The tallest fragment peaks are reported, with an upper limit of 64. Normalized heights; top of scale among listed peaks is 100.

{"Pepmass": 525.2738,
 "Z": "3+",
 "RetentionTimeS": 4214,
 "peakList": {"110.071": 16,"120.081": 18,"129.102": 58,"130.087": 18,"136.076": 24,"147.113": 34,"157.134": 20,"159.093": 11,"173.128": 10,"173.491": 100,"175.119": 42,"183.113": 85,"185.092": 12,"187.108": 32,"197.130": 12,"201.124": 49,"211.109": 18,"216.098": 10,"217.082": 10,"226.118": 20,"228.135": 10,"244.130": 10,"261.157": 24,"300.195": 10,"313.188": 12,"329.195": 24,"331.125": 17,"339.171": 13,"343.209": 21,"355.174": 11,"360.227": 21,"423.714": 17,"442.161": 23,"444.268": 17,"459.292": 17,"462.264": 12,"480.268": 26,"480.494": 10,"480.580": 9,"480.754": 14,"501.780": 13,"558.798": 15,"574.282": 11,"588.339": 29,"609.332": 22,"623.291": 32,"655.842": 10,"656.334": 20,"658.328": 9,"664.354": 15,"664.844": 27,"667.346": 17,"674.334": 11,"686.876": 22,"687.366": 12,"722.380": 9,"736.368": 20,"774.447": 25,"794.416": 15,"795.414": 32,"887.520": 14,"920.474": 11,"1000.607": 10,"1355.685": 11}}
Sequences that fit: {"EVQTNDLK[+58.0055]EVVNK": 0.75}
Precursor neutral mass: 1572.800 Da
Peak identities: 147.11 = y1 | 261.16 = y2 | 360.23 = y3 | 459.29 = y4 | 588.34 = y5 | 774.45 = y6 | 887.52 = y7 | 444.27 = y7²⁺ | 501.78 = y8²⁺ | 558.80 = y9²⁺ | 609.33 = y10²⁺ | 129.10 = y1-H2O | 130.09 = y1-NH3 | 244.13 = y2-NH3 | 664.35 = y11-H2O²⁺ | 664.84 = y11-NH3²⁺ | 211.11 = b2-H2O | 339.17 = b3-H2O | 201.12 = a2 | 313.19 = int VVN | 331.13 = int TND

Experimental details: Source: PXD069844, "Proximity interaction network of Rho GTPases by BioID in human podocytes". The biological material was derived from Homo sapiens. Recorded for this sample: material: immortalized podocytes, streptavidin pulldown; treatment: BioID bait Cdc42; genotype: wild type. The protein sample was treated with trypsin for digestion. Spectra from Orbitrap Fusion.